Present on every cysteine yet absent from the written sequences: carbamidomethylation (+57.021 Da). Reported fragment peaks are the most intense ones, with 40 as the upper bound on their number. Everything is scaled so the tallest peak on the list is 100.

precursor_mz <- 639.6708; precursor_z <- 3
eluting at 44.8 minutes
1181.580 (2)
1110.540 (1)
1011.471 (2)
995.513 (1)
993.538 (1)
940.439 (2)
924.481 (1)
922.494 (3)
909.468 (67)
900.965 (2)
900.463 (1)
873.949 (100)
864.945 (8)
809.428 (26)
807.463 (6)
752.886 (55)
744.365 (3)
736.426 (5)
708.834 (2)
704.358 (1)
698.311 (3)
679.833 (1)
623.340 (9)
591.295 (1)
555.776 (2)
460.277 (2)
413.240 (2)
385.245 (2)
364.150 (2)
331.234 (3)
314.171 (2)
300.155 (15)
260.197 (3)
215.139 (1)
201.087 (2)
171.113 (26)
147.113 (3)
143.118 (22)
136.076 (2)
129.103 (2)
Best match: VAELPREEADALYEALK
Match probability: 99%
Alternative assignments: nothing close
Modifications: none | Chemical formula: C85H137N21O29 | Monoisotopic mass: 1915.9891 Da | Error: +0.8 ppm | Explained intensity: 97% | Precursor neutral mass: 1915.991 Da | Order not fixed by the main ion series: R6-E8
What each peak is:
147.113,y1 +K
260.197,y2 +L
331.234,y3 +A
460.277,y4 +E
623.340,y5 +Y
736.426,y6 +L
807.463,y7 +A
922.494,y8 +D
704.358,y12++
752.886,y13++ +P
809.428,y14++ +L
873.949,y15++ +E
909.468,y16++ +A
171.113,b2 +VA
300.155,b3 +E
413.240,b4 +L
924.481,b8
995.513,b9 +A
1110.540,b10 +D
555.776,b10++
1181.580,b11 +A
591.295,b11++
129.103,y1-H2O
864.945,y15-H2O++
900.463,y16-H2O++
143.118,a2
385.245,a4
201.087,internal AE
314.171,internal AEL
364.150,internal YEA
698.311,internal PREEAD
136.076,imm. Y
900.965,y16-H2O++ isotope

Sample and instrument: Conditions of this sample: run type: standard. Spectra were acquired by HCD fragmentation. The sample consists of synthetic peptides.